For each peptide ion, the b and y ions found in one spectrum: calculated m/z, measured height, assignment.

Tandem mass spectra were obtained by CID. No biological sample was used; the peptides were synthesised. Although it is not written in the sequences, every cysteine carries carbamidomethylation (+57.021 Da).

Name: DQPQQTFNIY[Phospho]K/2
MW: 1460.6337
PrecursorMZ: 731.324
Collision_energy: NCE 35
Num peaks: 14
244.093 2 b2
390.142 5 y2
503.227 2 y3
597.263 1 b5
609.781 100 y9^2
617.269 2 y4
673.811 3 y10^2
698.310 1 b6
764.338 3 y5
865.386 4 y6
959.422 2 b8
993.444 1 y7
1072.506 4 b9
1218.555 14 y9

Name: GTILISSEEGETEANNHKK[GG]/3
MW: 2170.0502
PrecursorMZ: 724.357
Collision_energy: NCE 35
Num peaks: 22
261.156 5 y1
272.160 3 b3
385.245 9 b4
477.741 1 y7^2
498.329 12 b5
528.265 1 y8^2
585.361 5 b6
592.786 2 y9^2
621.297 8 y10^2
640.353 1 y4
672.393 6 b7
685.818 9 y11^2
750.340 11 y12^2
793.856 19 y13^2
801.435 2 b8
837.372 100 y14^2
893.914 35 y15^2
930.478 2 b9
950.456 43 y16^2
955.958 1 b18^2
1006.998 5 y17^2
1057.522 1 y18^2

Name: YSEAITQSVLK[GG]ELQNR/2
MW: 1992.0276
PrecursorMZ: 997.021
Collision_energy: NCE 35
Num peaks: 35
289.162 6 y2
380.145 3 b3
417.220 30 y3
451.182 18 b4
530.305 46 y4
557.322 1 y8^2
564.266 14 b5
600.838 3 y9^2
659.347 100 y5
665.314 8 b6
715.392 11 y11^2
732.372 10 b12^2
771.934 12 y12^2
793.373 12 b7
807.452 21 y13^2
852.944 1 b14^2
871.973 14 y14^2
880.405 8 b8
901.485 87 y6
909.965 2 b15^2
915.489 7 y15^2
979.473 37 b9
1014.569 85 y7
1092.557 13 b10
1113.637 34 y8
1200.670 73 y9
1328.728 29 y10
1334.695 30 b11
1429.776 81 y11
1463.738 14 b12
1542.860 9 y12
1576.822 20 b13
1613.897 1 y13
1704.880 12 b14
1818.923 6 b15

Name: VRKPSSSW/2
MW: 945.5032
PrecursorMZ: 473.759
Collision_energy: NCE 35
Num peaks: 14
205.097 100 y1
256.177 47 b2
292.129 93 y2
328.198 20 b6^2
346.174 20 y6^2
371.714 80 b7^2
379.161 13 y3
384.272 100 b3
424.225 47 y7^2
563.246 60 y5
568.357 20 b5
655.389 73 b6
691.341 53 y6
742.421 80 b7

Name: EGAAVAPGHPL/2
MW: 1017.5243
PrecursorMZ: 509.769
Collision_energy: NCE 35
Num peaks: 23
187.071 1 b2
229.155 2 y2
258.108 4 b3
260.648 1 y5^2
329.146 8 b4
366.214 2 y3
381.219 3 y8^2
416.737 2 y9^2
423.235 3 y4
428.214 34 b5
444.222 6 b10^2
445.248 7 y10^2
499.251 33 b6
520.288 67 y5
591.325 100 y6
596.304 1 b7
653.325 1 b8
690.393 20 y7
761.430 10 y8
790.384 2 b9
832.468 1 y9
887.437 1 b10
889.489 2 y10